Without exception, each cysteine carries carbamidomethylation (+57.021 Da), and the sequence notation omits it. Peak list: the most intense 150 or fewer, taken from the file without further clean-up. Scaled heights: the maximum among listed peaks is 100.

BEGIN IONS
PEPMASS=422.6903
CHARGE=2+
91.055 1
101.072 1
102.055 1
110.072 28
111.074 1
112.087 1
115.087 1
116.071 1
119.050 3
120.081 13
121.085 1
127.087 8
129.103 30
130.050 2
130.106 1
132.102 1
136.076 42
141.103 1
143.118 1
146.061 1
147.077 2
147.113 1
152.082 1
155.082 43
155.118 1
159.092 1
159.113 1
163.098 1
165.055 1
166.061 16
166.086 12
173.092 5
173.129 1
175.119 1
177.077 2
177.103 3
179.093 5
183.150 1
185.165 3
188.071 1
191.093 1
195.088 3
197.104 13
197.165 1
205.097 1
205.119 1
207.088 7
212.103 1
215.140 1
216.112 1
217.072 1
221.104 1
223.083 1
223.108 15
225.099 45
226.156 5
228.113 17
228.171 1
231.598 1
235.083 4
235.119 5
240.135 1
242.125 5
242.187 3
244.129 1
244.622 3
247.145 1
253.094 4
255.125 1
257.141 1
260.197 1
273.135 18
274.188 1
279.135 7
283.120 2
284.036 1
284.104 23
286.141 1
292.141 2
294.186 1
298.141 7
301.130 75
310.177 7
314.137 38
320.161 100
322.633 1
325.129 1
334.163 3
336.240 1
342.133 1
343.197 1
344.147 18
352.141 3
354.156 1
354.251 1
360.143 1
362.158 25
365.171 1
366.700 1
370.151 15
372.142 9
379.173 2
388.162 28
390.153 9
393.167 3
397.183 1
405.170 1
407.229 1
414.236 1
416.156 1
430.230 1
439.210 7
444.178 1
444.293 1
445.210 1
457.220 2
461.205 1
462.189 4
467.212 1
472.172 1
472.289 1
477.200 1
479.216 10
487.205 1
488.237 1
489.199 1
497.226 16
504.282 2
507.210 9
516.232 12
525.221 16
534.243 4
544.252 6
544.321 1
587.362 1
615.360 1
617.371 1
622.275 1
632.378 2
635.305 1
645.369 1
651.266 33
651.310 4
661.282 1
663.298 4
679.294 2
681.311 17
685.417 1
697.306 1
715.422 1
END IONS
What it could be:
#1 YHSHPGF (prob. 99%)
Modifications: none; Formula: C40H49N11O10; Theoretical neutral mass: 843.3664 Da; Share of listed intensity explained: 63%; Backbone bonds with an ion: 6 of 6; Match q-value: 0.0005; Precursor neutral mass: 843.366 Da; Stretches of unproven order: none
Ions assigned: 110.07 imm. H, 111.07 imm. H isotope, 120.08 imm. F, 121.09 imm. F isotope, 127.09 PG-CO internal, 136.08 imm. Y, 155.08 PG internal, 166.09 y1, 197.10 HS-CO internal, 205.10 y2-H2O, 207.09 HS-H2O internal, 223.11 y2, 225.10 HS internal, 235.12 HP internal, 273.14 a2, 283.12 b2-H2O, 292.14 HPG internal, 301.13 b2, 320.16 y3, 344.15 HSH-H2O internal, 362.16 HSH internal, 370.15 b3-H2O, 379.17 SHPG internal, 388.16 b3, 439.21 y4-H2O, 457.22 y4, 497.23 a4, 507.21 b4-H2O, 525.22 b4, 544.25 y5, 622.28 b5, 661.28 b6-H2O, 663.30 y6-H2O, 679.29 b6, 681.31 y6

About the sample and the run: Sample from Caenorhabditis elegans. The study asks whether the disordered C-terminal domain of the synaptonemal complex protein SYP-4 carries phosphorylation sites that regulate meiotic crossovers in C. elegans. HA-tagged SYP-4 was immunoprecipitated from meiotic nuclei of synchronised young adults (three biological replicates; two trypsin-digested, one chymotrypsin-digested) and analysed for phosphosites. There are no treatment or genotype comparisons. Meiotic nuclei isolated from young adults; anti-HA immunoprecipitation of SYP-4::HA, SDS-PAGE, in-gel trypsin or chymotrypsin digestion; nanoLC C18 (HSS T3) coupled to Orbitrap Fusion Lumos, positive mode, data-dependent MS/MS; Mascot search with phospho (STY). The proteins were cleaved with chymotrypsin.